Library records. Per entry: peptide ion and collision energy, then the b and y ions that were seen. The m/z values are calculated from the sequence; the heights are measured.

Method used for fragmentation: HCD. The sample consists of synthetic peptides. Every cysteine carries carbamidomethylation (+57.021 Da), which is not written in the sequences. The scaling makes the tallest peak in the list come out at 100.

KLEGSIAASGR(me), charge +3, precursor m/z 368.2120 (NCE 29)
167.098(2) (y3 2+)|189.135(18) (y1)|202.616(3) (y4 2+)|242.186(3) (b2)|246.156(16) (y2)|333.188(75) (y3)|371.229(3) (b3)|404.225(100) (y4)|428.250(4) (b4)|475.262(64) (y5)|
515.282(38) (b5)|628.366(31) (b6)|699.404(9) (b7)

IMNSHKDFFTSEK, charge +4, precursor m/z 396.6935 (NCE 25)
147.113(49) (y1)|182.097(4) (y3 2+)|232.621(5) (y4 2+)|245.132(7) (b2)|276.155(11) (y2)|306.155(5) (y5 2+)|363.187(77) (y3)|374.180(4) (b9 3+)|413.697(5) (b7 2+)|447.214(18) (y11 3+)|
464.235(97) (y4)|479.887(6) (b12 3+)|487.232(8) (b8 2+)|490.894(100) (y12 3+)|501.251(8) (y8 2+)|560.766(9) (b9 2+)|569.780(22) (y9 2+)|611.304(16) (y5)|613.296(37) (y10 2+)|670.318(65) (y11 2+)|
758.372(7) (y6)|826.388(3) (b7)|873.399(6) (y7)|1001.494(5) (y8)

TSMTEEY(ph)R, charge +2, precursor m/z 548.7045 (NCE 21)
175.119(5) (y1)|189.087(33) (b2)|320.127(12) (b3)|389.144(6) (y5 2+)|418.149(12) (y2)|421.175(15) (b4)|454.665(89) (y6 2+)|498.181(16) (y7 2+)|547.191(23) (y3)|550.218(3) (b5)|
676.234(34) (y4)|777.281(100) (y5)|908.322(66) (y6)|995.354(9) (y7)